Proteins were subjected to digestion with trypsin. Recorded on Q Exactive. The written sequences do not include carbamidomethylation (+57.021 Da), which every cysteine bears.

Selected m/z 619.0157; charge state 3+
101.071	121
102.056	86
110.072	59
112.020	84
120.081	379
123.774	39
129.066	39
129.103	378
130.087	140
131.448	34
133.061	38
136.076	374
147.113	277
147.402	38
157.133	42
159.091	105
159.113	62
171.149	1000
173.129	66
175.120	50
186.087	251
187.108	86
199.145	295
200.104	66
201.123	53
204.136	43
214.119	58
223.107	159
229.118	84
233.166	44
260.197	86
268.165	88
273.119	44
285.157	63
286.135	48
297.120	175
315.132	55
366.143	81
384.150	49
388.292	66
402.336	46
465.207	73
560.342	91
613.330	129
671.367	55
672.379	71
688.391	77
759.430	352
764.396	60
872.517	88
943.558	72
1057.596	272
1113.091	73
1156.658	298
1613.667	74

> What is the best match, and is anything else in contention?
- VVEGQSVVNAIAQGDKIK	99%

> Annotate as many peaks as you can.
101.07: imm(Q), 102.06: imm(E), 129.10: y(1)-H2O, 130.09: y(1)-NH3, 147.11: y(1), 159.11: int(SV-CO), 171.15: a(2), 186.09: int(GQ), 187.11: int(SV), 199.15: b(2), 200.10: int(AQ), 201.12: int(VE-CO), 214.12: int(VN), 229.12: int(VE), 260.20: y(2), 273.12: int(GQS), 285.16: int(VNA), 297.12: int(EGQ-H2O), 315.13: int(EGQ), 388.29: y(3), 560.34: y(5), 613.33: p-NH3+++, 671.37: y(6)-NH3, 688.39: y(6), 759.43: y(7), 872.52: y(8), 943.56: y(9), 1057.60: y(10), 1156.66: y(11)

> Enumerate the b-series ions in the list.
b2.

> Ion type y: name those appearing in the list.
y1, y2, y3, y5, y6, y7, y8, y9, y10 and y11.

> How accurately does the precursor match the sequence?
Error +2.3 ppm vs. calculated m/z 619.0143.